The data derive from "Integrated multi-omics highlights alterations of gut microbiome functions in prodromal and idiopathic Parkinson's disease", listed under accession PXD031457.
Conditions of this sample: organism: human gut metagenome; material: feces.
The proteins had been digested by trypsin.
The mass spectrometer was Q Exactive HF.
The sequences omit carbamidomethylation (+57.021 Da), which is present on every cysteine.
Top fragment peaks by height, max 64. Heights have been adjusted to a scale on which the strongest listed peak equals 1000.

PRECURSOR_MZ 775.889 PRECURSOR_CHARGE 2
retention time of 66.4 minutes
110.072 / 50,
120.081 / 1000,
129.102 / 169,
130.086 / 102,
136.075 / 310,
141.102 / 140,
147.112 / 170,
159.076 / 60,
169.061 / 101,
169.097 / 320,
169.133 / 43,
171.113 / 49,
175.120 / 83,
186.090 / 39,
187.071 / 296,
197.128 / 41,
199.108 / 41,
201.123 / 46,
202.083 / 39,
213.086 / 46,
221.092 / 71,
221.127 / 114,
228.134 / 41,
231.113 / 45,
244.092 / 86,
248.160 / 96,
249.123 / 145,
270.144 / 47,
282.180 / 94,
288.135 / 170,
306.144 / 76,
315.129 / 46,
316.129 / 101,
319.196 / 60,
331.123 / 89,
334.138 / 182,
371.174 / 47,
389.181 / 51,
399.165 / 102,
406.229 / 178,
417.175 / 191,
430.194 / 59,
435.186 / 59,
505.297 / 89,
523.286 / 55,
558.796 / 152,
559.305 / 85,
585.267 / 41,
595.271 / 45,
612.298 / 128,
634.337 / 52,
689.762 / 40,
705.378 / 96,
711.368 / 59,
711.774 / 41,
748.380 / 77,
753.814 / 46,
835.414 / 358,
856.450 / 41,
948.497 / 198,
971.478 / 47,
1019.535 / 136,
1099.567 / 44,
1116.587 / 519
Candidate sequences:
1. EGFTPAISNEVSATK 0.99
Modifications: none; Molecular formula: C67H107N17O25; Theoretical neutral mass: 1549.7624 Da; Bonds covered: 14 of 14; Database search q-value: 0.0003; Neutral mass: 1549.763 Da; Residues the ladder does not order: none
Annotation: F immonium = 120.081, y1-H2O = 129.102, y1-NH3 = 130.086, int(PA-CO) = 141.102, y1 = 147.112, a2 = 159.076, b2-H2O = 169.061, int(PA) = 169.097, int(TP-CO) = 171.113, b2 = 187.071, int(TP) = 199.108, int(IS) = 201.123, int(SN) = 202.083, int(FT-CO) = 221.127, int(FT-H2O) = 231.113, int(NE) = 244.092, y2 = 248.160, int(FT) = 249.123, int(TPA) = 270.144, int(PAI) = 282.180, a3 = 306.144, b3-H2O = 316.129, y3 = 319.196, int(SNE) = 331.123, b3 = 334.138, y4 = 406.229, b4-H2O = 417.175, int(SNEV) = 430.194, b4 = 435.186, y5 = 505.297, y11²⁺ = 558.796, b6-H2O = 585.267, int(PAISNE) = 612.298, y6 = 634.337, y14²⁺ = 711.368, y7 = 748.380, y8 = 835.414, y9 = 948.497, y10 = 1019.535, y11-NH3 = 1099.567, y11 = 1116.587